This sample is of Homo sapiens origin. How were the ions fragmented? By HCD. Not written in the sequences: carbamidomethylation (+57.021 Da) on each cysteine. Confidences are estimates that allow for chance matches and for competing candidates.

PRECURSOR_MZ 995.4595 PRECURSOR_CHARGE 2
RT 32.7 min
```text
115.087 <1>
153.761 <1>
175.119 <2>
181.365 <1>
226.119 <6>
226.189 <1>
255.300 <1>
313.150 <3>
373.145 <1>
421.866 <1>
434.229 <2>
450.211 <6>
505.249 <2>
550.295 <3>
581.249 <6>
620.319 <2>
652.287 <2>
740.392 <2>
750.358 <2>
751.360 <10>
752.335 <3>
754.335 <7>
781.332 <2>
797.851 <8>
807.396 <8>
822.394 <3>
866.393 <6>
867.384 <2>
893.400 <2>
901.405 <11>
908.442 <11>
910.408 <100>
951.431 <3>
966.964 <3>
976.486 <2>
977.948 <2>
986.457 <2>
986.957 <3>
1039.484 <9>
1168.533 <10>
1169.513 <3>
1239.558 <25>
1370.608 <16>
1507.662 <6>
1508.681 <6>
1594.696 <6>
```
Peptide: GIPQSHMAEMTGSTQASTR
Chance of being right: 99%
Molecular formula: C79H132N26O30S2; Calculated monoisotopic mass: 1988.9044 Da; Intensity explained: 86%; Protein match: Fanconi anemia group M protein (FANCM, Q8IYD8); Residues: 159-177; Observed mass: 1988.904 Da
Fragment assignments:
```text
115.087 <1> (none)
153.761 <1> (none)
175.119 <2> (y1)
181.365 <1> (none)
226.119 <6> (int(PQ))
226.189 <1> (none)
255.300 <1> (none)
313.150 <3> (int(PQS))
373.145 <1> (none)
421.866 <1> (none)
434.229 <2> (y4)
450.211 <6> (int(PQSH))
505.249 <2> (none)
550.295 <3> (none)
581.249 <6> (int(PQSHM))
620.319 <2> (b6)
652.287 <2> (int(PQSHMA))
740.392 <2> (none)
750.358 <2> (none)
751.360 <10> (b7)
752.335 <3> (none)
754.335 <7> (y14²⁺)
781.332 <2> (none)
797.851 <8> (y15²⁺)
807.396 <8> (y8)
822.394 <3> (b8)
866.393 <6> (none)
867.384 <2> (none)
893.400 <2> (none)
901.405 <11> (y17-H2O²⁺)
908.442 <11> (y9)
910.408 <100> (y17²⁺)
951.431 <3> (b9)
966.964 <3> (y18²⁺)
976.486 <2> (none)
977.948 <2> (none)
986.457 <2> (parent-H2O²⁺)
986.957 <3> (parent-NH3²⁺)
1039.484 <9> (y10)
1168.533 <10> (y11)
1169.513 <3> (none)
1239.558 <25> (y12)
1370.608 <16> (y13)
1507.662 <6> (y14)
1508.681 <6> (none)
1594.696 <6> (y15)
```